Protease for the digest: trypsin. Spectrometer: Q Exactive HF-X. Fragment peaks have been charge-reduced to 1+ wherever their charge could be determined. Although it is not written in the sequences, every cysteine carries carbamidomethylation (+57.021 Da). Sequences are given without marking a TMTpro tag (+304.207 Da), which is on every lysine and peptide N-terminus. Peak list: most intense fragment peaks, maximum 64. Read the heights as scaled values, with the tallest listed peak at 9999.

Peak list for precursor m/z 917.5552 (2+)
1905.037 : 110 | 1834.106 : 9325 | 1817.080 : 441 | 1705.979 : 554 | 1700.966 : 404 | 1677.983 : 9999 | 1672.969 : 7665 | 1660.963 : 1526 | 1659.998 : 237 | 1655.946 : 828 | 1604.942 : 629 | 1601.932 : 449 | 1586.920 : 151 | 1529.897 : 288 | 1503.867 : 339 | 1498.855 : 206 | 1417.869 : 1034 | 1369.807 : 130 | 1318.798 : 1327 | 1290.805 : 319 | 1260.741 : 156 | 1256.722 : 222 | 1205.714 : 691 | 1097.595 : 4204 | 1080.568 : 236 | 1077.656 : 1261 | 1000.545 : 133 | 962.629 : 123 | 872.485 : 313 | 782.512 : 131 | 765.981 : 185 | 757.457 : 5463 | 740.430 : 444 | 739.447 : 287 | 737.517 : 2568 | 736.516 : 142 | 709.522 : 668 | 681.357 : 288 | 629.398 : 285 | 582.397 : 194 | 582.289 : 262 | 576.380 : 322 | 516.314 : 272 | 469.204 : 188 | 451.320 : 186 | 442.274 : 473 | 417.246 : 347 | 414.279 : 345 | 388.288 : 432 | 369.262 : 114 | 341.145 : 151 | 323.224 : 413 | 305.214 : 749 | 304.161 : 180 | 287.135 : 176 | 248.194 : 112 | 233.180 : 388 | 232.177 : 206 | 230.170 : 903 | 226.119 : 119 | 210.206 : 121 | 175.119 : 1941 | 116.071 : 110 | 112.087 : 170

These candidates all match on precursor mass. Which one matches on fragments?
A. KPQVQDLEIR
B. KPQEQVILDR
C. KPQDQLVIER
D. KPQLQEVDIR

It's C: KPQDQLVIER.

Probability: 0.99
Assignments:
- prec, 1834.106
- y_6, 757.457
- y_9, 1097.595
- b_1, 737.517
- y_1, 175.119
- b_6, 1318.798
- b_4, 1077.656
- b_7, 1417.869
- whole tag, 305.214
- b_5, 1205.714
- a_1, 709.522
- y_6-NH3, 740.430
- y_3, 417.246
- a_6, 1290.805
- y_7, 872.485
- internal PQDQLV, 681.357
- y_6-H2O, 739.447
- y_5, 629.398
- y_4, 516.314
- internal PQDQL, 582.289
- b_9, 1659.998
- y_9-NH3, 1080.568
- internal PQDQ, 469.204
- b_8^2, 765.981
- y_2, 304.161
- y_2-NH3, 287.135
- immonium R-NH3, 112.087
- internal PQD, 341.145
- y_8, 1000.545
- b_3, 962.629